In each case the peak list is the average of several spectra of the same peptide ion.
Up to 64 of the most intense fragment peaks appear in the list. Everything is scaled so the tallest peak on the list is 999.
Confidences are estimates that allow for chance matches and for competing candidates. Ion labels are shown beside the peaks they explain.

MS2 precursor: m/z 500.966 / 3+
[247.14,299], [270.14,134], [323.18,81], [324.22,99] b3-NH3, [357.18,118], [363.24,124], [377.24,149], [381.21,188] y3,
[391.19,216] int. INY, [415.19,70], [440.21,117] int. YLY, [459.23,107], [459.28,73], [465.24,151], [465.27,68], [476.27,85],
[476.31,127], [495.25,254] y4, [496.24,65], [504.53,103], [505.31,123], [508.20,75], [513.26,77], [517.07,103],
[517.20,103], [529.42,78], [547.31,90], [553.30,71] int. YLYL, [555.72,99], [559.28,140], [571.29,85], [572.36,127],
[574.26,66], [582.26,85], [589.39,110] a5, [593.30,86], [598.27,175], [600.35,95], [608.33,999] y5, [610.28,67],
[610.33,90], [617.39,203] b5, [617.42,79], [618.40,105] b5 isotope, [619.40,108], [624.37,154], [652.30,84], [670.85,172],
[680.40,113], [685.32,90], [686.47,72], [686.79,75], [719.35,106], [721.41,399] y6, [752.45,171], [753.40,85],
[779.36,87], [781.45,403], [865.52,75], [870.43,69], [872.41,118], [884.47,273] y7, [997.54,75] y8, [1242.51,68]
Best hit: KLVYLYLINYAK
Certainty: confident, 99%
Molecular formula: C75H117N15O17 | Matched intensity: 36% | Stretches of unproven order: K1-Y4, Y10-K12

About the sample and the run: The origin of the sample is Zea mays. Spectra were acquired by CID fragmentation.